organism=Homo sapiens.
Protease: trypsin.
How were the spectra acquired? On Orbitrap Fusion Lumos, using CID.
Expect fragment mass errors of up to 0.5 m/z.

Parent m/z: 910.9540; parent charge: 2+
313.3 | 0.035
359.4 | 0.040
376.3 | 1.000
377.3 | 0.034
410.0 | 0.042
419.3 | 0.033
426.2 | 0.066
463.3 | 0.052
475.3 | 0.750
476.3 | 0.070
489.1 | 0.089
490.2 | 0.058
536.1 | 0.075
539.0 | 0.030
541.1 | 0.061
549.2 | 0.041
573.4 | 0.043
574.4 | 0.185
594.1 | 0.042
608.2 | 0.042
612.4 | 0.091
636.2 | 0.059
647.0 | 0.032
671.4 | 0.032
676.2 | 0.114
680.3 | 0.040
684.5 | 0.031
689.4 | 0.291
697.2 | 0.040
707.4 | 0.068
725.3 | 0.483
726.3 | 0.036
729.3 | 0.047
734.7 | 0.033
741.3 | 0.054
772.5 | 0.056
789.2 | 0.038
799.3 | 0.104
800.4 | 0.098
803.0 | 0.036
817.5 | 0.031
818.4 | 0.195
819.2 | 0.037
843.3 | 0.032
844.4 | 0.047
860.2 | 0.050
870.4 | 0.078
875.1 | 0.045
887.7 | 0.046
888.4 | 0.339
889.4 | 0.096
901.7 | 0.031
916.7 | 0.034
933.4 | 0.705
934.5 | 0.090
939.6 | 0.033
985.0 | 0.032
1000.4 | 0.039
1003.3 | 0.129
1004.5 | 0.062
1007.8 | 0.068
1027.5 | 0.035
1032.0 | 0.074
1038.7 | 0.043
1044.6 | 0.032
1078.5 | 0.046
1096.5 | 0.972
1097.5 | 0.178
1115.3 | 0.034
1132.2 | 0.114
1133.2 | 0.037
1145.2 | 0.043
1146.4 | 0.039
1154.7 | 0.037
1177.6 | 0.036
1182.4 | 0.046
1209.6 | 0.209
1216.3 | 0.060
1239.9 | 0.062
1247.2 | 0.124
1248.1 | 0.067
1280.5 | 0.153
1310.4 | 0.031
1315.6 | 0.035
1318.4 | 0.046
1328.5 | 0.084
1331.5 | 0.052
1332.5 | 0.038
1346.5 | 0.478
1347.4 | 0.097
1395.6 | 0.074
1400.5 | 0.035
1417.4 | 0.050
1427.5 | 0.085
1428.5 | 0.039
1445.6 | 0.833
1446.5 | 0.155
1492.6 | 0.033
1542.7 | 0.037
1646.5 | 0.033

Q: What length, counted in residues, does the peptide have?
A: Length: 13 residues.

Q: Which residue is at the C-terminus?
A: Lysine, symbol K.

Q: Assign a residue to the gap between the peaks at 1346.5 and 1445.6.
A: The gap amounts to 99.1; the matching residue is valine (V) at residue mass 99.1.

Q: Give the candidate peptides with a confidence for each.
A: MFFDALYDEDVVK[TMT6plex] - 0.99

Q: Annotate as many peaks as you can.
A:
  376.3 y1
  1096.5 y7
  1445.6 b12
  475.3 y2
  933.4 y6
  725.3 b6
  1346.5 b11
  888.4 b7
  689.4 y4
  1209.6 y8
  818.4 y5
  574.4 y3
  1097.5 y7 13C
  1446.5 b12 13C
  1280.5 y9
  1003.3 b8
  1347.4 b11 13C
  889.4 b7 13C
  612.4 b5
  934.5 y6 13C
  1427.5 b12-H2O
  1328.5 b11-H2O
  1395.6 y10
  476.3 y2 13C
  707.4 b6-H2O
  426.2 b3
  1078.5 y7-H2O
  594.1 b5-H2O
  697.2 a6
  1428.5 b12-H2O 13C
  1542.7 y11
  819.2 y5 13C
  726.3 b6 13C
  377.3 y1 13C
  671.4 y4-H2O